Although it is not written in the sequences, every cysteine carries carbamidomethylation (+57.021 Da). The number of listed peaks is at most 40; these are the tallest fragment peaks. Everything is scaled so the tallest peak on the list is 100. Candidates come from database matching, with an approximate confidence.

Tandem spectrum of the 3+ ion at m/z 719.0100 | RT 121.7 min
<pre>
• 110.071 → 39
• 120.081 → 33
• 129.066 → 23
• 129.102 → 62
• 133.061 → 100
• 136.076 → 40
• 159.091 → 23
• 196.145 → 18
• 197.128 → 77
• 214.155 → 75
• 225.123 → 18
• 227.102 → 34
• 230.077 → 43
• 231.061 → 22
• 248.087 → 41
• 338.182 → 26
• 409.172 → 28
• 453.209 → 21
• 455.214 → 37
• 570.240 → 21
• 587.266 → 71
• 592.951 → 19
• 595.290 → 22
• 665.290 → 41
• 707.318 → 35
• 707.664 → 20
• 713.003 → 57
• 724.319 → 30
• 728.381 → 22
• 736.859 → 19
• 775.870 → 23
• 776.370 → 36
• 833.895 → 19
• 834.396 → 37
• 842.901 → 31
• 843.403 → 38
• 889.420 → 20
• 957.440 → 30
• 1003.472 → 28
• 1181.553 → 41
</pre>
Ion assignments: 133.061 -> y(1) +N; 248.087 -> y(2) +D; 587.266 -> y(5) +PEI; 724.319 -> y(6) +H; 1181.553 -> y(10); 736.859 -> y(12)²⁺ +YK; 842.901 -> y(14)²⁺ +PD; 957.440 -> y(16)²⁺ +DN; 230.077 -> y(2)-H2O; 231.061 -> y(2)-NH3; 570.240 -> y(5)-NH3; 833.895 -> y(14)-H2O²⁺; 225.123 -> b(2)-NH3; 453.209 -> b(4)-H2O; 665.290 -> b(6)-H2O; 775.870 -> b(13)-H2O²⁺; 776.370 -> b(13)-NH3²⁺; 1003.472 -> b(17)-NH3²⁺; 214.155 -> a(2); 713.003 -> p-H2O³⁺; 227.102 -> internal PE; 455.214 -> internal PEID; 110.071 -> imm(H); 136.076 -> imm(Y); 159.091 -> imm(W); 834.396 -> y(14)-H2O²⁺ isotope; 843.403 -> y(14)²⁺ isotope
Proposed peptide: QIDNPDYKGTWIHPEIDN
Estimated confidence: 90%
Mods: none
Formula: C96H139N25O32
Mass error: +3.0 ppm
Intensity explained: 71%
Bonds covered: 8 of 17
Measured neutral mass: 2154.008 Da
Stretches of unproven order: Q1-I2, D3-N4, P5-D6, Y7-K8, G9-I12, P14-I16

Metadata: Sample organism: Homo sapiens. Recorded for this sample: material: prostate tissue (FFPE radical prostatectomy); extract: whole cell protein extract, SAX fractionated; method: Super-SILAC spike-in reference, Q Exactive. Fragmentation used: HCD.